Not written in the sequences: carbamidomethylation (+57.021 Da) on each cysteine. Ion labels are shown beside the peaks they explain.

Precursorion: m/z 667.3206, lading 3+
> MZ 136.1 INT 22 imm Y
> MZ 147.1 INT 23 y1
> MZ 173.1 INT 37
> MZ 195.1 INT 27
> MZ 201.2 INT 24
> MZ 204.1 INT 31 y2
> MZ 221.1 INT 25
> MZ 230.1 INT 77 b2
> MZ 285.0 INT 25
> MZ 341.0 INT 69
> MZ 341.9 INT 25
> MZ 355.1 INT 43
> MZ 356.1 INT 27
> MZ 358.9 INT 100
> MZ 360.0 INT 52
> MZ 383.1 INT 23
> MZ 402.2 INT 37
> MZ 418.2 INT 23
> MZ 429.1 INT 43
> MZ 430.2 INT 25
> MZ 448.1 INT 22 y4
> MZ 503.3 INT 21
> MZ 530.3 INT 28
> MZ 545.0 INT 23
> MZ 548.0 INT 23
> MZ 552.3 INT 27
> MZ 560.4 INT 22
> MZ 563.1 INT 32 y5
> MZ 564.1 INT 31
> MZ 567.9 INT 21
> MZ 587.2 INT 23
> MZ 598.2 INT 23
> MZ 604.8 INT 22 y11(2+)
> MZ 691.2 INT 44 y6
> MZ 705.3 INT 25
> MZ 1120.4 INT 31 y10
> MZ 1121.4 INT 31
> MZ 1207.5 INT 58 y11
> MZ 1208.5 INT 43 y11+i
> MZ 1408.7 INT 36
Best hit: TQYSLSLSSDQVKDEDGK - high
Modifications: none
Elemental formula: C83H134N22O35
Calculated monoisotopic mass: 1998.9382 Da
Precursor mass error: +0.9 ppm
Share of listed intensity explained: 30%
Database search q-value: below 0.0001
Protein: Peptidase-like (Tery_2814, Q110T4)
Protein positions: 232-249
Order not fixed by the main ion series: T1-Q2, Y3-L7, S9-V12, E15-D16

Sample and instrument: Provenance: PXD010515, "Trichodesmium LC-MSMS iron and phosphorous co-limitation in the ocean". The specimen is from Trichodesmium erythraeum IMS101. The sample: strain: IMS101. Protease for the digest: trypsin. Instrument of acquisition: Orbitrap Fusion. Low-resolution MS/MS; allow 0.5 m/z on fragment masses.